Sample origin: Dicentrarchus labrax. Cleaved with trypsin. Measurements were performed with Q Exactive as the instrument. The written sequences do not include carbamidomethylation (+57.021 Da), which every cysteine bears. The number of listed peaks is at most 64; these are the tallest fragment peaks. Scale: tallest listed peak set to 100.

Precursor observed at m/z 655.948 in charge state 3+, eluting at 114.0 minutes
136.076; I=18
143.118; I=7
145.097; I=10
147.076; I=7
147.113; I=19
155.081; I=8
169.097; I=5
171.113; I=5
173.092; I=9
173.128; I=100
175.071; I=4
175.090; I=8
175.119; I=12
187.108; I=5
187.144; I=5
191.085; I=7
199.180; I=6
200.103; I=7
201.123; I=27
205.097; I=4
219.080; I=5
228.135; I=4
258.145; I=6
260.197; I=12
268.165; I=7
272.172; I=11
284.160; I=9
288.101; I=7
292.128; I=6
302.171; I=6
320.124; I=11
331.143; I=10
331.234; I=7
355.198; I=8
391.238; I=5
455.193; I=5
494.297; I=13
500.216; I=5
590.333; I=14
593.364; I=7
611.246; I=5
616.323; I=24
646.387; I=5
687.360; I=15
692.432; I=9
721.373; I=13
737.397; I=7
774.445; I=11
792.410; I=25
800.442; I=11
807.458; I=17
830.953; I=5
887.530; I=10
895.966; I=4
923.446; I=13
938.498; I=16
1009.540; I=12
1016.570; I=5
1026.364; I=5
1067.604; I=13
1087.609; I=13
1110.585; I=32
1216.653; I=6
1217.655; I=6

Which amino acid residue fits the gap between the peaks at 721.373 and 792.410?
The residue mass of alanine (A) is 71.037, which matches the gap of 71.037.

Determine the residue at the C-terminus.
Residue: lysine (K).

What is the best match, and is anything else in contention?
FGDYQCNSAMAMAQMLK - 0.99

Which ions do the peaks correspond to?
- 792.410: y7
- 147.113: y1
- 136.076: immonium Y
- 590.333: y5
- 721.373: y6
- 923.446: y8
- 260.197: y2
- 320.124: b3
- 331.143: int(MAQ)
- 292.128: a3
- 611.246: b5
- 391.238: y3
- 1026.364: b9-NH3
- 205.097: b2

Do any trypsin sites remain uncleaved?
None present.